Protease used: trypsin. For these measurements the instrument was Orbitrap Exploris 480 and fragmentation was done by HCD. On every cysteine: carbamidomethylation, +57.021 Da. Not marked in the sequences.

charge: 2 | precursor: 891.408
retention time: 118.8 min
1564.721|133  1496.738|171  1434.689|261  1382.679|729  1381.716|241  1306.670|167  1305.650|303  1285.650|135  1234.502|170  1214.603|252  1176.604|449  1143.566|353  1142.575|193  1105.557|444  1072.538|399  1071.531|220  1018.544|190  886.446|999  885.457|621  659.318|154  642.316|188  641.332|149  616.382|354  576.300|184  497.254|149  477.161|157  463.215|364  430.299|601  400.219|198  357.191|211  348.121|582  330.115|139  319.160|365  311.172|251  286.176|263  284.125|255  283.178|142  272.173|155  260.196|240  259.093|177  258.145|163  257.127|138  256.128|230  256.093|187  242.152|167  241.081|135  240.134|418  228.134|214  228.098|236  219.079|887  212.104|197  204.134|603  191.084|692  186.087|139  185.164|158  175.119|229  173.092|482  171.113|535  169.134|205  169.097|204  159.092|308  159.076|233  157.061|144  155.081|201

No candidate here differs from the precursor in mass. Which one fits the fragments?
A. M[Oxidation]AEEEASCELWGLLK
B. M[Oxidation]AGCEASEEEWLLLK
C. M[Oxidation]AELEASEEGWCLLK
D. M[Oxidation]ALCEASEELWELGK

Option A, M[Oxidation]AEEEASCELWGLLK. Matching b and y ions: 11 for A, 2 for B, 4 for C and 2 for D.

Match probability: 99%
Fragment annotation: 155.081 = b2-CH4SO, 159.092 = imm(W), 191.084 = a2, 219.079 = b2, 260.196 = y2, 284.125 = b3-CH4SO, 330.115 = b3-H2O, 348.121 = b3, 357.191 = int LWG, 430.299 = y4, 477.161 = b4, 616.382 = y5, 1018.544 = y8, 1105.557 = y9, 1176.604 = y10, 1305.650 = y11, 1434.689 = y12